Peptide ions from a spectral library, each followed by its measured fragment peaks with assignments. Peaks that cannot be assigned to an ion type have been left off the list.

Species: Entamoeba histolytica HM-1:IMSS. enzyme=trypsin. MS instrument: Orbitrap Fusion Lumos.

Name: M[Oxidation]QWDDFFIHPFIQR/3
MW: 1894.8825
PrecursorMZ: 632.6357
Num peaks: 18
159.092 31 immonium W
175.119 10 y(1)
245.129 7 internal-PF
276.102 15 b(2)
330.695 14 y(5)++
378.129 8 internal-DDF
399.226 20 y(6)++
417.141 7 internal-WDD
525.197 8 internal-DDFF
563.331 6 y(4)
602.833 6 y(9)++
603.339 6 y(9)++ M+1
660.383 100 y(5)
717.864 8 y(11)++
797.438 41 y(6)
866.423 6 y(13)-NH3++
910.529 14 y(7)
1057.596 10 y(8)
Confidence: 99%

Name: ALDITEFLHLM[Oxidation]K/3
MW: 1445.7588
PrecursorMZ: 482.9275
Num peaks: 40
157.133 100 a(2)
185.128 28 b(2)
187.144 4 internal-IT-CO
197.129 2 internal-IT-H2O
201.123 99 internal-LD-CO
203.103 13 internal-TE-CO
213.087 4 internal-TE-H2O
215.140 5 internal-IT
223.156 3 internal-LH-CO
229.118 27 internal-LD
230.150 3 y(2)-CH4SO
231.098 17 internal-TE
251.151 6 internal-LH
294.148 10 y(2)
300.156 11 b(3)
312.156 5 internal-DIT-H2O
329.191 2 y(5)++
330.167 4 internal-DIT
343.234 3 y(3)-CH4SO
378.166 4 internal-TEF
398.188 2 internal-HLM[Oxidation]
398.219 6 internal-FLH
402.727 3 y(6)++
407.232 7 y(3)
458.240 2 y(7)-H2O++
459.209 2 internal-DITE
467.248 3 y(7)++
480.294 7 y(4)-CH4SO
485.772 2 y(8)-CH4SO++
517.772 10 y(8)++
544.291 19 y(4)
593.377 4 y(5)-CH4SO
640.347 3 y(5)-NH3
657.377 8 y(5)
740.445 9 y(6)-CH4SO
804.443 15 y(6)
869.490 9 y(7)-CH4SO
933.485 10 y(7)
970.533 21 y(8)-CH4SO
1034.534 22 y(8)
Confidence: 99%

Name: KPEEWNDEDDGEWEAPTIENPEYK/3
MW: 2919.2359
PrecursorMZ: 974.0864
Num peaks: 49
212.103 3 internal-NP
226.155 4 b(2)
227.103 6 internal-PE
244.093 3 internal-EN
245.077 3 internal-DE
288.134 5 internal-EW-CO
298.119 3 internal-EW-H2O
302.098 2 internal-DGE
310.176 14 y(2)
316.129 15 internal-EW
355.198 3 b(3)
356.145 5 internal-PEE
387.166 5 internal-WEA
390.166 3 internal-PEY
441.234 4 internal-PTIE
484.241 4 b(4)
536.272 35 y(4)
545.774 36 y(9)++
555.277 7 internal-PTIEN
581.292 5 y(10)++
650.314 19 y(5)
670.319 5 b(5)
722.778 4 b(12)++
771.299 3 internal-PEEWND
779.356 22 y(6)
784.369 4 b(6)
815.817 6 b(13)++
880.340 6 b(14)++
892.440 16 y(7)
899.389 6 b(7)
993.489 16 y(8)
1028.430 5 b(8)
1072.526 4 y(9)-H2O
1073.520 6 y(9)-NH3
1090.541 100 y(9)
1143.449 7 b(9)
1161.578 31 y(10)
1258.486 11 b(10)
1272.609 4 y(11)-H2O
1290.619 14 y(11)
1315.503 7 b(11)
1426.540 8 b(12)-H2O
1444.549 55 b(12)
1476.697 4 y(12)
1612.618 2 b(13)-H2O
1630.615 10 b(13)
1759.667 7 b(14)
1812.695 2 b(15)-H2O
1830.709 11 b(15)
Confidence: 99%